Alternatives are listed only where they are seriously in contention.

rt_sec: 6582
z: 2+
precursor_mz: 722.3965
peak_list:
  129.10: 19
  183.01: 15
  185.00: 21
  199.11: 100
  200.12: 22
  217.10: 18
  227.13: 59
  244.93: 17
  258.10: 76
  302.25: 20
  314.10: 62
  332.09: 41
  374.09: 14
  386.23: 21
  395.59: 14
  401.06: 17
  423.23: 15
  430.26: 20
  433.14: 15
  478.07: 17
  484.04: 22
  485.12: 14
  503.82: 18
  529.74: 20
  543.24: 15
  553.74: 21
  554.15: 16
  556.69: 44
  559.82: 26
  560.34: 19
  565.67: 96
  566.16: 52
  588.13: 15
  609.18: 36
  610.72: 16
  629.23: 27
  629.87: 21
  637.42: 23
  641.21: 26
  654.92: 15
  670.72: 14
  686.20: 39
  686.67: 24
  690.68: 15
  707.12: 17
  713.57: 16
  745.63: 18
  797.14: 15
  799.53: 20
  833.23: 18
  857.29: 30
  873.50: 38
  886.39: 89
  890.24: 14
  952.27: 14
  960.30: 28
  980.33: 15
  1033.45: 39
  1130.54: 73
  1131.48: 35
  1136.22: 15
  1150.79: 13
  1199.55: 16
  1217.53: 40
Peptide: LLSPFSLDNAKPAA
Reliability: confident
Alternatives: n/a
Calculated monoisotopic mass: 1442.7769 Da
Mass error: +1.1 ppm
Share of listed intensity explained: 46%
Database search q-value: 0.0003
From protein: Inositol-1-monophosphatase (suhB, Q0KCB6)
Protein positions: 259-272
Observed mass: 1442.778 Da
Order taken from the database: S6-L7, N9-A10, P12-A14
Peak labels: a2 199.11, y11²⁺ 565.67, y9 886.39, y3 258.10, y11 1130.54, b3 314.10, b2 227.13, y12 1217.53, y7 686.20, y10 1033.45, b8 873.50, y12²⁺ 609.18, y11+i 1131.48, y4 386.23, y12-H2O 1199.55, precursor-H2O²⁺ 713.57

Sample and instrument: Species: Cupriavidus necator H16. Sample conditions: strain: H16 (ATCC 17699); material: cell pellet; medium: defined minimal medium DSM 55 modified. The peptides come from proteins digested with trypsin. Recorded on Orbitrap Fusion Lumos. The fragment scans are low resolution (about ±0.5 m/z).